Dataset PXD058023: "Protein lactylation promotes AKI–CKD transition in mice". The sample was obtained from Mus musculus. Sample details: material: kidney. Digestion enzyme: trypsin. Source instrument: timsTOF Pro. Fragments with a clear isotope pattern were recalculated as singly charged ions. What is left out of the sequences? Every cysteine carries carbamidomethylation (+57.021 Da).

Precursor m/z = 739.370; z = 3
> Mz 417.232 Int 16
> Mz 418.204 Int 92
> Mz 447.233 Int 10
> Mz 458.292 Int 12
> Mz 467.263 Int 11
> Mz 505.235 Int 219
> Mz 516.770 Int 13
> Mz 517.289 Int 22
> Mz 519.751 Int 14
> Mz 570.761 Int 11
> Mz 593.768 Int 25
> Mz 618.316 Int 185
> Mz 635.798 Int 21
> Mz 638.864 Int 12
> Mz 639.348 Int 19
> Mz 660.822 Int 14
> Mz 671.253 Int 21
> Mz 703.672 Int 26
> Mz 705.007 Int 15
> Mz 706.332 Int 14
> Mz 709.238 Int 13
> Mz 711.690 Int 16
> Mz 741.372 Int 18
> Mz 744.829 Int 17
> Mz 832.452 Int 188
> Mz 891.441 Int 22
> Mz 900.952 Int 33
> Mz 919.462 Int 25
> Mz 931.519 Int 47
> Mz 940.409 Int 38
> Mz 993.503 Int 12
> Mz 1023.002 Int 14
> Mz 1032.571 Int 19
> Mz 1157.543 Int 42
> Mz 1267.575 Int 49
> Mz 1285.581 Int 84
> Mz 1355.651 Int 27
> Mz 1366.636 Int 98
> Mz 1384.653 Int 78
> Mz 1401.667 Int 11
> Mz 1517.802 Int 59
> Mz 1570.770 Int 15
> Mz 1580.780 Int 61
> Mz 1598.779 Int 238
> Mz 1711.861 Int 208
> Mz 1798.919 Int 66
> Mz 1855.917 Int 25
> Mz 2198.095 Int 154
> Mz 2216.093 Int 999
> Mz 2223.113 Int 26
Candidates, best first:
1. FADEHVPGSPFTVK(hib)ISGEGR (40%)
Peak annotations: 2216.093 [precursor], 1598.779 [b14], 505.235 [y5], 1711.861 [b15], 832.452 [y7], 618.316 [y6], 1366.636 [b13-H2O], 418.204 [y4], 1285.581 [b12], 1384.653 [b13], 1798.919 [b16], 1580.780 [b14-H2O], 1517.802 [y14], 1267.575 [b12-H2O], 931.519 [y8], 940.409 [b9], 1855.917 [b17], 919.462 [b17-H2O(2+)], 891.441 [b16-NH3(2+)], 1032.571 [y9]